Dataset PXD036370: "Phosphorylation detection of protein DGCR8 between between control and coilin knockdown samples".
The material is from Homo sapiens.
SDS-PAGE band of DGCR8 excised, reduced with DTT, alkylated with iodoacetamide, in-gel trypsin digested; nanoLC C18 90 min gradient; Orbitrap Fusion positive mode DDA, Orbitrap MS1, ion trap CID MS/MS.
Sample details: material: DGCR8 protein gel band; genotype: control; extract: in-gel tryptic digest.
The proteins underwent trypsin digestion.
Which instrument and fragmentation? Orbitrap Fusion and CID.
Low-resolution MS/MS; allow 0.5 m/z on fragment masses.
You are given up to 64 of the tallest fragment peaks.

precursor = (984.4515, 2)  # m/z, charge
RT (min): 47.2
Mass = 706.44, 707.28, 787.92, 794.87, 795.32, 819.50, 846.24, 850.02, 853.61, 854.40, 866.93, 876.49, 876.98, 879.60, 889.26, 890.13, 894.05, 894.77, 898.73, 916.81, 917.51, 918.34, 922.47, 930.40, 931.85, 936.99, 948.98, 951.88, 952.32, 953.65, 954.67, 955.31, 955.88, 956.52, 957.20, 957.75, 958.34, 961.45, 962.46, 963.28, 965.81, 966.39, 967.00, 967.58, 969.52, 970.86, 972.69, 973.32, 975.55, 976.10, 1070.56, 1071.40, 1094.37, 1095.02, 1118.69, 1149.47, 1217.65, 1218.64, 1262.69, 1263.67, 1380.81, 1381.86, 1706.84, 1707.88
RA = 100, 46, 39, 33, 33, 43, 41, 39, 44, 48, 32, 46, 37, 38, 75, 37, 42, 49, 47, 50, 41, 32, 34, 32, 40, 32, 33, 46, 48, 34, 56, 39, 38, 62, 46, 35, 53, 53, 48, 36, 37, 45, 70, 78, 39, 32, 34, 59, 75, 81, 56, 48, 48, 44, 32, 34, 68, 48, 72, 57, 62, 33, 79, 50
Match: SEELEYFNHISIEDSR
Assignment confidence: high
Mods: none; Error: -1.2 ppm; Intensity explained: 32%; Backbone bonds with an ion: 8 of 15; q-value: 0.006; Source protein: Microprocessor complex subunit DGCR8 (DGCR8, Q8WYQ5); Location: 592-607; Cleavage: one end was not made by the enzyme
Peak labels: y6 at 706.44, b14 at 1706.84, prec-18^2 at 975.55, b10 at 1262.69, y10 at 1217.65, y11 at 1380.81, y8 at 956.52, b10 isotope at 1263.67, y9 at 1070.56, b14 isotope at 1707.88, y10 isotope at 1218.64, y9 isotope at 1071.40, y6 isotope at 707.28, y14^2 at 876.49, y7 at 819.50, b9 at 1149.47, y11 isotope at 1381.86